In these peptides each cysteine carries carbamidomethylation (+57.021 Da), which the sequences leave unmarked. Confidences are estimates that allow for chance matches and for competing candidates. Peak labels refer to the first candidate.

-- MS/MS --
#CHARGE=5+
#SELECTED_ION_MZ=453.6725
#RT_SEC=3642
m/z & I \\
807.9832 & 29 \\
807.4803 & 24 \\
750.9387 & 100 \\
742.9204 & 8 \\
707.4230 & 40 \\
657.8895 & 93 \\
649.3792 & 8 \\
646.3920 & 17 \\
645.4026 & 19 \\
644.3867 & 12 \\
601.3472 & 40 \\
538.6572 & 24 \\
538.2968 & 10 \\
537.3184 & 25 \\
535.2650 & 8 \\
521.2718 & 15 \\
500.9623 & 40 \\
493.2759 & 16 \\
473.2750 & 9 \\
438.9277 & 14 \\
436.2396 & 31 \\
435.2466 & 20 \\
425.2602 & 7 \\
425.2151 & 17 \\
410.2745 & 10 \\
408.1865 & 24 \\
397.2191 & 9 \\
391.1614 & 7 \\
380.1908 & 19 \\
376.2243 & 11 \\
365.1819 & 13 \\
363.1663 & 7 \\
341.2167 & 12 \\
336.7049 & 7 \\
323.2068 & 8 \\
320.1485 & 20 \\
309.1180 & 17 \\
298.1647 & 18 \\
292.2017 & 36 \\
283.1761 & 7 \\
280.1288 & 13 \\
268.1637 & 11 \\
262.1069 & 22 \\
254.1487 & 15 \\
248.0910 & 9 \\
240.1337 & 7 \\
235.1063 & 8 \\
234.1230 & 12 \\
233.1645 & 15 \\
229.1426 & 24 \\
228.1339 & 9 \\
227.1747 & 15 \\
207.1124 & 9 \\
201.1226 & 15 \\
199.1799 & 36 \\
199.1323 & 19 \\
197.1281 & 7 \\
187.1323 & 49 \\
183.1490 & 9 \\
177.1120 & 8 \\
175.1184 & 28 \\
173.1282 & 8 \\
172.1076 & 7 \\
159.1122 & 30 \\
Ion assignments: y1+ +R = 175.1184 | y7++ = 473.2750 | y8++ +K = 537.3184 | y9++ +Q = 601.3472 | y10++ +L = 657.8895 | y10+++ = 438.9277 | y11++ +V = 707.4230 | y12++ +S = 750.9387 | y12+++ = 500.9623 | y13++ +L = 807.4803 | y13+++ = 538.6572 | b5+ = 425.2151 | b6+ +L = 538.2968 | y10-NH3++ = 649.3792 | b4-NH3+ = 309.1180 | b5-NH3+ = 408.1865 | b6-NH3+ = 521.2718 | a5+ = 397.2191 | int. LS-CO = 173.1282 | int. LL-CO = 199.1799 | int. LS = 201.1226 | int. LL = 227.1747 | int. PGV = 254.1487 | int. VLQ = 341.2167 | y13++ iso1 = 807.9832
Proposed sequence: NGPGVLLLSVLQKFRTTHKR
Confidence: 99%
Mods: none
Molecular formula: C102H174N32O26
Theoretical neutral mass: 2263.3277 Da
Error: -0.7 ppm
Explained intensity: 54%
Cleavages seen: 10 of 19
Precursor neutral mass: 2263.326 Da
Residues the ladder does not order: N1-V5, F14-K19

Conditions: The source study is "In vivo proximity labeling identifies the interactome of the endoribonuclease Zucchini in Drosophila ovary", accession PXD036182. Sample from Drosophila melanogaster. Ovaries lysed in SDS, acetone precipitated, urea denatured, reduced, alkylated, trypsin digested; biotinylated peptides enriched on streptavidin beads and eluted with acetonitrile/TFA; label-free LC-MS/MS on Orbitrap Eclipse. The sample: material: ovary; genotype: transgenic Zucchini-TurboID; treatment: bait: Zucchini-TurboID; extract: streptavidin-enriched biotinylated peptides. Enzyme used for proteolysis: trypsin. Spectra were acquired by HCD fragmentation; the instrument was Orbitrap Eclipse.